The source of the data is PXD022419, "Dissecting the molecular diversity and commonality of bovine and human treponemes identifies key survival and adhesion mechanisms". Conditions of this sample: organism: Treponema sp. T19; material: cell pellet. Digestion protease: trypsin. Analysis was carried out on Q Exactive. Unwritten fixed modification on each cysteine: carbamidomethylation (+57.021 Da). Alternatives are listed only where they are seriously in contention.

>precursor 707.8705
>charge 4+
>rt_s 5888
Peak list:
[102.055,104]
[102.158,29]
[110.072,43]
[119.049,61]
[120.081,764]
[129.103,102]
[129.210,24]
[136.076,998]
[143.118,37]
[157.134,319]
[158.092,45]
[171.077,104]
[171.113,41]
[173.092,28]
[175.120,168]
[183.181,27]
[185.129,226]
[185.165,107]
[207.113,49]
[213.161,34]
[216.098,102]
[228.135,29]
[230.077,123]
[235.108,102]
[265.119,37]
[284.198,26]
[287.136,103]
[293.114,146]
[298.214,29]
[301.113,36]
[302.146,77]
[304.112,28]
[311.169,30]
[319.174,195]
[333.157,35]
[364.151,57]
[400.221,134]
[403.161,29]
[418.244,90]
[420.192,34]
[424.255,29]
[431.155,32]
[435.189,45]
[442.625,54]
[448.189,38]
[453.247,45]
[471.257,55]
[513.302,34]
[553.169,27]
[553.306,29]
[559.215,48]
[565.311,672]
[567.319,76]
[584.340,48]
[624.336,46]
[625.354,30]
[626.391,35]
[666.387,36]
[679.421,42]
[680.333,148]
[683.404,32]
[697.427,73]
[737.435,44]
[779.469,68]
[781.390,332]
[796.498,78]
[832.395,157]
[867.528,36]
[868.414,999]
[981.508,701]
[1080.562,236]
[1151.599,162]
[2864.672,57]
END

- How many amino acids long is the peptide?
  Peptide length = 27 residues.

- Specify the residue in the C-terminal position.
  Arginine [R].

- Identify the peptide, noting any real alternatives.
  #1 ALINTALVAAYEADNFAVLSTDFVGSR - 0.99

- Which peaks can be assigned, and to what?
  y1 +R (175.12) | y3 +GS (319.17) | y4 +V (418.24) | y5 +F (565.31) | y6 +D (680.33) | y7 +T (781.39) | y8 +S (868.41) | y9 +L (981.51) | y10 +V (1080.56) | y11 +A (1151.60) | b2 +AL (185.13) | b3 +I (298.21) | b5 +NT (513.30) | b6 +A (584.34) | b7 +L (697.43) | b8 +V (796.50) | b9 +A (867.53) | y1-NH3 (158.09) | y3-NH3 (302.15) | b6-NH3 (567.32) | b7-H2O (679.42) | b8-NH3 (779.47) | a2 (157.13) | int(VA-CO) (143.12) | int(VA) (171.11) | int(TA) (173.09) | int(LV-CO) (185.17) | int(AY-CO) (207.11) | int(LV) (213.16) | int(NT) (216.10) | int(IN) (228.14) | int(DN) (230.08) | int(AY) (235.11) | int(YE-CO) (265.12) | int(ALV) (284.20) | int(NTA) (287.14) | int(YE) (293.11) | int(ADN) (301.11) | int(NFA) (333.16) | int(AYE) (364.15) | int(INTA) (400.22) | int(AAYE) (435.19) | immonium E (102.06) | immonium F (120.08) | immonium Y (136.08)

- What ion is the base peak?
  Assignment for m/z 868.414: y8, i.e. the last 8 residues (STDFVGSR), charge 1+.

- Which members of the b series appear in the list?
  b2, b3, b5, b6, b7, b8 and b9.